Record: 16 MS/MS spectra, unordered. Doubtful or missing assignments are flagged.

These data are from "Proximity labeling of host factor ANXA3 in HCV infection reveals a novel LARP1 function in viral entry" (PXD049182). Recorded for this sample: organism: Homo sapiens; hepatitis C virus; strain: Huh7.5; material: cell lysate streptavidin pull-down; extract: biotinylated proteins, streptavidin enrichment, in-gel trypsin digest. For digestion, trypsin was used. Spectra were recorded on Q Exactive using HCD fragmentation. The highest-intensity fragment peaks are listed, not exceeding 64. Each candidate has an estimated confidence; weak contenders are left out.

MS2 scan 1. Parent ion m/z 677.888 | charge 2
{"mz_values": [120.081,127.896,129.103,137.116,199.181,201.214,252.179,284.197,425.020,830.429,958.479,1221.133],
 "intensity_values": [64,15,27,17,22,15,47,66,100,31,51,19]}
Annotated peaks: 120.081 immonium F, 137.116 y1-H2O, 252.179 y2, 284.197 b3, 830.429 y7, 958.479 y8
Peptide matches:
#1 IGLIQFC(+57.02)LSAPK(+8.01) (confidence 0.90)
Modified residues: carbamidomethylation on C7 and a heavy SILAC label on K12

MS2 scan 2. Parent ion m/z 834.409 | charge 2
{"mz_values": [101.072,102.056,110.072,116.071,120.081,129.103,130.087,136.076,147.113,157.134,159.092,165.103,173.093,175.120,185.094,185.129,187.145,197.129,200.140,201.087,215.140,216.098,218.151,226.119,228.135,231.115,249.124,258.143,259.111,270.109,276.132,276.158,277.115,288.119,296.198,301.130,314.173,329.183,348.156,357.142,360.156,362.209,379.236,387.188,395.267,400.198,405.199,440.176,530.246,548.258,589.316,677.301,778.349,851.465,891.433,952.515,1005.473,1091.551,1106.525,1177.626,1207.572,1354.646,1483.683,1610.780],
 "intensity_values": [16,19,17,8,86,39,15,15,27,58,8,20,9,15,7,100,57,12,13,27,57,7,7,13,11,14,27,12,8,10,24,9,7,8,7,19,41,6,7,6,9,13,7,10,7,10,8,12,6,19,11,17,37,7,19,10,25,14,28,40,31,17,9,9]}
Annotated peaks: 102.056 immonium E, 120.081 immonium F, 129.103 y1-H2O, 130.087 y1-NH3, 147.113 y1, 157.134 a2, 173.093 AE-CO internal, 185.129 b2, 187.145 LT-CO internal, 197.129 LT-H2O internal, 200.140 NL-CO internal, 201.087 AE internal, 215.140 LT internal, 216.098 TN internal, 228.135 NL internal, 231.115 FT-H2O internal, 249.124 FT internal, 258.143 y2-H2O, 276.158 y2, 314.173 b3, 329.183 TNL internal, 348.156 AEF internal, 387.188 y3-H2O, 405.199 y3, 530.246 y4-H2O, 548.258 y4, 677.301 y5, 778.349 y6, 891.433 y7, 1005.473 y8, 1106.525 y9, 1207.572 y10, 1354.646 y11, 1483.683 y12
Peptide matches:
#1 IAEFTTNLTEE(+14.02)EEK (confidence 0.90)
Modified residues: methylation on E11

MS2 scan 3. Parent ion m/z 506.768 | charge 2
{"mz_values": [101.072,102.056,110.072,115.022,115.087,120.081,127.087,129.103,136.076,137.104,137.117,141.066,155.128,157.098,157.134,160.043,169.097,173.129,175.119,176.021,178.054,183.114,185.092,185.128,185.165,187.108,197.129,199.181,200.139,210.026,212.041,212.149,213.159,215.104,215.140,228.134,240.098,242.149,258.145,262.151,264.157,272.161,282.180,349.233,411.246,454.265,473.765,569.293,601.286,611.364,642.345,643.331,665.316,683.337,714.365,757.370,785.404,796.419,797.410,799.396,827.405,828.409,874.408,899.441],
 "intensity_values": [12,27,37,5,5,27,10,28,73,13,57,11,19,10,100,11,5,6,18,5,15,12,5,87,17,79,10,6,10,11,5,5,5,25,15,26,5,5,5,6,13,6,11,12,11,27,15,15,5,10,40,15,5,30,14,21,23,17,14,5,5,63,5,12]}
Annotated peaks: 102.056 immonium E, 157.134 a2, 185.128 b2, 601.286 b6, 642.345 y5, 757.370 y6, 828.409 b8
Peptide matches:
#1 ALADTENLR(+10.01) (confidence 0.98)
Modified residues: a heavy SILAC label on R9

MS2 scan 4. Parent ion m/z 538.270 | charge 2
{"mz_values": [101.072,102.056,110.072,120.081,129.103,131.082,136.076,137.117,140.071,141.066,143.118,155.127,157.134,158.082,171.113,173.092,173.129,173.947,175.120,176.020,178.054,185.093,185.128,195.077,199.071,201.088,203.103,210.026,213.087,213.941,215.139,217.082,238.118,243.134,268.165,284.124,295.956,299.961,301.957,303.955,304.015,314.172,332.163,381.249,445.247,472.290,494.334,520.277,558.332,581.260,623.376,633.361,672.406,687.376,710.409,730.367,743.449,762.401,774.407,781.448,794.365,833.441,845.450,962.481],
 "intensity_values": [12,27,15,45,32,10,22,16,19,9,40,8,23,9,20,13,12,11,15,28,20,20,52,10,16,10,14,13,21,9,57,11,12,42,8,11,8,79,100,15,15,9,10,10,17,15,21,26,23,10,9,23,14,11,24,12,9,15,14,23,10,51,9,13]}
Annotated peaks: 102.056 a1, 185.128 y1, 203.103 a2, 213.087 b2-H2O, 268.165 y2-CH4SO, 284.124 b3-H2O, 332.163 y2, 381.249 y3-CH4SO, 445.247 y3, 494.334 y4-CH4SO, 558.332 y4, 623.376 y5-CH4SO, 687.376 y5, 710.409 y6-CH4SO, 774.407 y6, 781.448 y7-CH4SO, 845.450 y7
Peptide matches:
#1 ETASELLM(+15.99)R(+10.01) (confidence 0.99)
Modified residues: oxidation on M8 and a heavy SILAC label on R9

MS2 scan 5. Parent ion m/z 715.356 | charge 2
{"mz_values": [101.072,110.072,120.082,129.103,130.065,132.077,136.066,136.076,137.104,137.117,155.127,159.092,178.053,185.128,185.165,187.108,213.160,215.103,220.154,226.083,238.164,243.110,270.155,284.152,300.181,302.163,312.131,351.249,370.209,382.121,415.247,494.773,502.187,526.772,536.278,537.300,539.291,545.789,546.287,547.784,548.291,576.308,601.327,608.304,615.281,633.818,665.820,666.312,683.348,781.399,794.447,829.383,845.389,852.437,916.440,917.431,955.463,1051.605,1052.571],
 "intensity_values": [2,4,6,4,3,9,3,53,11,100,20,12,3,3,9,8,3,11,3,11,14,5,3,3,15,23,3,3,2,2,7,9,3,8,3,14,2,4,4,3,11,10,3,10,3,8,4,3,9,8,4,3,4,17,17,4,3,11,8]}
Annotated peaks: 136.076 immonium Y, 137.117 y1-H2O, 155.127 y1, 159.092 immonium W, 187.108 a2, 215.103 b2, 238.164 y2-CH4SO, 284.152 b5-H2O++, 302.163 y2, 351.249 y3-CH4SO, 415.247 y3, 494.773 y8-CH4SO++, 526.772 y8++, 576.308 y9-CH4SO++, 601.327 y4, 608.304 y9++, 633.818 y10-CH4SO++, 665.820 y10++, 781.399 y6-CH4SO, 829.383 b7, 845.389 y6, 852.437 y7-CH4SO, 916.440 y7
Peptide matches:
#1 VDYK(+8.01)ADEWLM(+15.99)K(+8.01) (confidence 0.99)
Modified residues: a heavy SILAC label on K4, oxidation on M10 and a heavy SILAC label on K11

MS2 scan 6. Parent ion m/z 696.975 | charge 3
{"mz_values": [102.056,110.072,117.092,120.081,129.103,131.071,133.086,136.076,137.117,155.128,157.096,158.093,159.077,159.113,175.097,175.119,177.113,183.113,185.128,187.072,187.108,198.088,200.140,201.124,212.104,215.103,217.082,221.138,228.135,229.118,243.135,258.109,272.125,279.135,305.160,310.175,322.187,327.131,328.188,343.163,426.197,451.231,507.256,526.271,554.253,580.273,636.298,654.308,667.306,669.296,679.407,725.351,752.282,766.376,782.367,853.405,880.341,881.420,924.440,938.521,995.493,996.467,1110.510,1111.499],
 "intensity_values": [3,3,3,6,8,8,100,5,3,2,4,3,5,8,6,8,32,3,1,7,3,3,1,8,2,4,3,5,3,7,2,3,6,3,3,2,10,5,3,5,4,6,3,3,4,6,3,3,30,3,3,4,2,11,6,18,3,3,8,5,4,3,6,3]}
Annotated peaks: 102.056 a1, 120.081 immonium F, 158.093 y1-NH3, 175.119 y1, 201.124 a2, 228.135 AGV internal, 229.118 b2, 258.109 EAG internal, 272.125 AEA internal, 305.160 y2-NH3, 310.175 b3-H2O, 322.187 y2, 328.188 b3, 343.163 AGVD internal, 451.231 y3, 580.273 y4, 654.308 b7-H3PO4, 667.306 y5, 725.351 b8-H3PO4, 752.282 b7, 766.376 y6, 782.367 b9-H3PO4, 853.405 y7, 880.341 b9, 924.440 y8, 995.493 y9, 996.467 b11-H3PO4, 1110.510 y10
Peptide matches:
#1 EVVGS(+79.97)AEAGVDAASVSEEFR (confidence 0.90)
Modified residues: phosphorylation on S5

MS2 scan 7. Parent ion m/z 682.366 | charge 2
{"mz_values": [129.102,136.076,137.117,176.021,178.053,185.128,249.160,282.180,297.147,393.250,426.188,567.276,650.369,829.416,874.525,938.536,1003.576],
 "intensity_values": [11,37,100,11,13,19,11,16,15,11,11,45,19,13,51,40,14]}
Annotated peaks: 185.128 y1, 282.180 y2, 297.147 b2, 426.188 b3, 938.536 y8, 1003.576 y9-CH4SO
Peptide matches:
#1 K(+8.01)C(+57.02)EPIVM(+15.99)TVPR(+10.01) (confidence 0.90)
Modified residues: a heavy SILAC label on K1, carbamidomethylation on C2, oxidation on M7 and a heavy SILAC label on R11

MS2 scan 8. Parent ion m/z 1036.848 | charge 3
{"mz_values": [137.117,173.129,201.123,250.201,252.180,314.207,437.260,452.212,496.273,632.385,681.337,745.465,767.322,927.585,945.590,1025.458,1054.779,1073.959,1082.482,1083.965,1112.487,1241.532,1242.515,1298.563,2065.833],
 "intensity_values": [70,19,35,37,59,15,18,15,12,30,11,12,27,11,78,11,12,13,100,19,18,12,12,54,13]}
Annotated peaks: 137.117 y1-H2O, 173.129 a2, 201.123 b2, 250.201 LK(+8.01) internal, 252.180 y2, 314.207 b3, 437.260 y4, 452.212 PPQE internal, 927.585 b9-H2O, 945.590 b9, 1025.458 y9, 1073.959 y20-NH3++, 1082.482 y20++, 1112.487 y10, 1241.532 y11, 1298.563 y12
Peptide matches:
#1 SILK(+8.01)PSTPIPPQEGEEVGESSEEQDNAPK(+8.01) (confidence 0.90)
Modified residues: a heavy SILAC label on K4 and a heavy SILAC label on K29

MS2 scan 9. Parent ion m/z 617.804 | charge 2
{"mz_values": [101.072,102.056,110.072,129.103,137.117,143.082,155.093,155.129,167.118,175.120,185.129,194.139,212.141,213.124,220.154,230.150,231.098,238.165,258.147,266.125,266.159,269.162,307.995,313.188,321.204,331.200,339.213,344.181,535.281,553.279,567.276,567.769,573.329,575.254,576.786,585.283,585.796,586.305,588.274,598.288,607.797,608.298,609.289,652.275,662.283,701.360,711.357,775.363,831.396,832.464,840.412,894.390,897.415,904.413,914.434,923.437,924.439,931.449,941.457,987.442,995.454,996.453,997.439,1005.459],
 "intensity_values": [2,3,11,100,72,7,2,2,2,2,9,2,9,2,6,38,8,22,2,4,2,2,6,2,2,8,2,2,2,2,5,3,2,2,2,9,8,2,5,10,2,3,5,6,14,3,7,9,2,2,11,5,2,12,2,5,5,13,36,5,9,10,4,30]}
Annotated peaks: 101.072 immonium Q, 102.056 immonium E, 137.117 y1-H2O, 155.129 y1, 238.165 a2, 266.159 b2, 609.289 prec-NH3++, 711.357 y5, 840.412 y6
Peptide matches:
#1 K(+8.01)EEEDR(+10.01)QM(+15.99)K(+8.01) (confidence 0.25)

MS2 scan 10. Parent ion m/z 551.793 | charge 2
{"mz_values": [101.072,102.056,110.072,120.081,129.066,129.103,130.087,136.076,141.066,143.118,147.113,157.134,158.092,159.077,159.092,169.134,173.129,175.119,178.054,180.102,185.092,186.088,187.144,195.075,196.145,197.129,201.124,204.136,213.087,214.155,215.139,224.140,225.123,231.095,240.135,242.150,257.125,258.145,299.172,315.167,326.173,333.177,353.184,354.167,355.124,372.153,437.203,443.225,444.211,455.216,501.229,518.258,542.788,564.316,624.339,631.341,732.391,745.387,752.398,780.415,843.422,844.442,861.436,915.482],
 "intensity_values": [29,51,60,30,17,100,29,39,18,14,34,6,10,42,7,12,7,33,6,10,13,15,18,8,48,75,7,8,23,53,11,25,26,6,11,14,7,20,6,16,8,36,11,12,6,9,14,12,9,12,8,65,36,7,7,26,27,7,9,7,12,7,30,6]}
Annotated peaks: 101.072 a1, 102.056 immonium E, 129.103 y1-H2O, 130.087 y1-NH3, 147.113 y1, 214.155 a2, 224.140 b2-H2O, 225.123 b2-NH3, 242.150 b2, 299.172 LGQ internal, 315.167 y2-H2O, 333.177 y2, 353.184 b3-H2O, 354.167 b3-NH3, 372.153 GQE(+57.02) internal, 443.225 y3-H2O, 444.211 y3-NH3, 455.216 b4-NH3, 501.229 y4-NH3, 518.258 y4, 542.788 prec-H2O++, 624.339 b6-H2O, 631.341 y5, 732.391 y6, 752.398 b7-H2O, 843.422 y7-H2O, 861.436 y7
Peptide matches:
#1 QLETLGQE(+57.02)K (confidence 0.75)

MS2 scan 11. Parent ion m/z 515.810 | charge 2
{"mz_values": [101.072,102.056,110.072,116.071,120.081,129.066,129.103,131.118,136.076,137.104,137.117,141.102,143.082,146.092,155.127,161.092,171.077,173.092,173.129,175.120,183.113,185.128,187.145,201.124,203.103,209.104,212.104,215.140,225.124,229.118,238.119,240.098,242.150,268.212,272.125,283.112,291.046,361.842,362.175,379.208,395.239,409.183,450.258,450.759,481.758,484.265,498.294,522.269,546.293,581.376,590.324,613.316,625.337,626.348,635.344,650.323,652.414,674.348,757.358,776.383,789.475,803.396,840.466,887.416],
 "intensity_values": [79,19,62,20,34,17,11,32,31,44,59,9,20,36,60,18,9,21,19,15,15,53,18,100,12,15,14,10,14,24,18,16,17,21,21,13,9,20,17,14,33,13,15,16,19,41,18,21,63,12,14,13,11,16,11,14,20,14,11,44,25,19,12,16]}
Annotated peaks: 101.072 immonium Q, 102.056 immonium E, 110.072 immonium H, 137.117 y1-H2O, 155.127 y1, 225.124 b2-NH3, 242.150 b2, 268.212 y2, 272.125 AAE internal, 379.208 b3, 395.239 y7++, 409.183 HAAE internal, 450.759 y8-NH3++, 581.376 y5, 650.323 b6, 652.414 y6, 789.475 y7
Peptide matches:
#1 LQHAAELIK(+8.01) (confidence 0.99)
Modified residues: a heavy SILAC label on K9

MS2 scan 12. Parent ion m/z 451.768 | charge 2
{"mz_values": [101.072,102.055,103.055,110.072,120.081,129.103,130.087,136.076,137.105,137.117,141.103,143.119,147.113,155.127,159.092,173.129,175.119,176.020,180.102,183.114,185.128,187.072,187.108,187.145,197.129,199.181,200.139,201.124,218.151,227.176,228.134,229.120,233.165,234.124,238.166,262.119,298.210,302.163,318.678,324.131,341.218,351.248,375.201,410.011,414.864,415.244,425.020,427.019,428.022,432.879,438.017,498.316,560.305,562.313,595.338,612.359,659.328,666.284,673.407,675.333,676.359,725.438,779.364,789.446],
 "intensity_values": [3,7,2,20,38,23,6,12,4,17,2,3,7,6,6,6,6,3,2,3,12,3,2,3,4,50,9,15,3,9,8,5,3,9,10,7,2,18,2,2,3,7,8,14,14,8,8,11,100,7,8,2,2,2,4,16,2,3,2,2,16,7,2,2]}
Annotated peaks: 120.081 immonium F, 137.117 y1-H2O, 155.127 y1, 199.181 a2, 227.176 b2, 238.166 y2-CH4SO, 302.163 y2, 341.218 b3, 351.248 y3-CH4SO, 375.201 LNF internal, 415.244 y3, 498.316 y4-CH4SO, 562.313 y4, 612.359 y5-CH4SO, 659.328 y5-NH3, 676.359 y5, 789.446 y6
Peptide matches:
#1 LLNFLM(+15.99)K(+8.01) (confidence 0.95)
Modified residues: oxidation on M6 and a heavy SILAC label on K7

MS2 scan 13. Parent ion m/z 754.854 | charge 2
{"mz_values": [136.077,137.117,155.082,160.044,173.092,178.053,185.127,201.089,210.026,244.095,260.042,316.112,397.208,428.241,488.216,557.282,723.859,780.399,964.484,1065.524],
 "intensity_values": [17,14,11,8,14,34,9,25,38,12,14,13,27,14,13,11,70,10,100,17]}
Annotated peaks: 137.117 y1-H2O, 173.092 a2, 201.089 b2, 244.095 DGA internal, 316.112 b3, 780.399 y7, 964.484 y9, 1065.524 y10
Peptide matches:
#1 AEDGATPSPSNETPK(+8.01) (confidence 0.90)
Modified residues: a heavy SILAC label on K15

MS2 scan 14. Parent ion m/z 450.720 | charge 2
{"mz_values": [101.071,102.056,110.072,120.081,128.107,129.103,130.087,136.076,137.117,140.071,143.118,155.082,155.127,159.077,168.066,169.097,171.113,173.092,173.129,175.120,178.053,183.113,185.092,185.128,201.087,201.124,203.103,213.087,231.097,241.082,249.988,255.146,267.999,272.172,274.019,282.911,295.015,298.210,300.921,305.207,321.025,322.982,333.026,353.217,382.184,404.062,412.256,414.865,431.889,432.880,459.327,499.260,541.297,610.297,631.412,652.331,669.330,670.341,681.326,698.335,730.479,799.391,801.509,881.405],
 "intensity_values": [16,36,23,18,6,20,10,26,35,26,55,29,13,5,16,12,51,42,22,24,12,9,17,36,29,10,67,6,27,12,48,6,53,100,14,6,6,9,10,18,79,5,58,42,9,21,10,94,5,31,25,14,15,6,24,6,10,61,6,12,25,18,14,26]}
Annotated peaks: 102.056 immonium E, 185.128 y1, 203.103 a2, 213.087 b2-H2O, 231.097 b2, 298.210 y2, 412.256 y3, 541.297 y4, 652.331 y5-H2O, 670.341 y5, 799.391 y6
Peptide matches:
#1 TEEENLR(+10.01) (confidence 0.95)
Modified residues: a heavy SILAC label on R7

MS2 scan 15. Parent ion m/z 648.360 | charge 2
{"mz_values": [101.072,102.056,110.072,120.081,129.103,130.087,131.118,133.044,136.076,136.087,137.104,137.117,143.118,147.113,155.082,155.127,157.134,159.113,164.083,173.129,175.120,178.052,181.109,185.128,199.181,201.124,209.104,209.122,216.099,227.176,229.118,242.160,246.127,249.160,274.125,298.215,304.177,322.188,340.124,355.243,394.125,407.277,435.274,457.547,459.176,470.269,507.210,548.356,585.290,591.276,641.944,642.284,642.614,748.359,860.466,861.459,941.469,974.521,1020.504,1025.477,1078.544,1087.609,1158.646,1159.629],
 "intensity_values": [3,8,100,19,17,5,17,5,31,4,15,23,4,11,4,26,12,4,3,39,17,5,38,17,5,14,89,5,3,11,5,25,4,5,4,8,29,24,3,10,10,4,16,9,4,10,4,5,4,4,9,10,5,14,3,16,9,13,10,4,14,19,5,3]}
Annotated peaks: 110.072 immonium H, 136.076 immonium Y, 137.117 y1-H2O, 155.127 y1, 157.134 AL-CO internal, 173.129 LS-CO internal, 181.109 a2, 185.128 AL internal, 199.181 LI-CO internal, 201.124 LS internal, 209.104 b2, 227.176 LI internal, 229.118 DL internal, 242.160 y2, 298.215 ALI internal, 304.177 b3-H2O, 322.188 b3, 355.243 y3, 394.125 YDD internal, 407.277 a4, 435.274 b4, 470.269 y4, 507.210 IYDD internal, 548.356 b5, 585.290 y5, 748.359 y6, 861.459 y7, 941.469 b8, 974.521 y8, 1087.609 y9, 1158.646 y10
Peptide matches:
#1 HALIIYDDLSK(+8.01) (confidence 0.99)
Modified residues: a heavy SILAC label on K11

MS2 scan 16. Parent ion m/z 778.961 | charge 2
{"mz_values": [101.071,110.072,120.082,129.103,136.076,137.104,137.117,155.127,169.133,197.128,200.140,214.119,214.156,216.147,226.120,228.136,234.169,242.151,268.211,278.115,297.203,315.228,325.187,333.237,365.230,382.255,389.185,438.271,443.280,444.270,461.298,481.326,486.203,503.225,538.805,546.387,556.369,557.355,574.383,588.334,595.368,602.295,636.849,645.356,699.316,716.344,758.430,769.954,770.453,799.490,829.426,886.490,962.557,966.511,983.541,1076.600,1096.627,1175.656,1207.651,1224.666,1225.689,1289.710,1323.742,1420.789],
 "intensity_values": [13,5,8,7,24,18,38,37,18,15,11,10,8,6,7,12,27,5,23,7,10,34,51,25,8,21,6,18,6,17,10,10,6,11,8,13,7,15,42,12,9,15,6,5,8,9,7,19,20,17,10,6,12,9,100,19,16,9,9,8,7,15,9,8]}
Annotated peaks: 101.071 immonium Q, 110.072 immonium H, 120.082 immonium F, 137.117 y1-H2O, 155.127 y1, 268.211 y2, 636.849 b11-NH3++, 645.356 b11++, 758.430 y6, 769.954 prec-H2O++, 770.453 prec-NH3++, 799.490 b7, 1289.710 b11, 1420.789 y12
Peptide matches:
#1 K(+8.01)IGILHENFQTLK(+8.01) (confidence 0.25)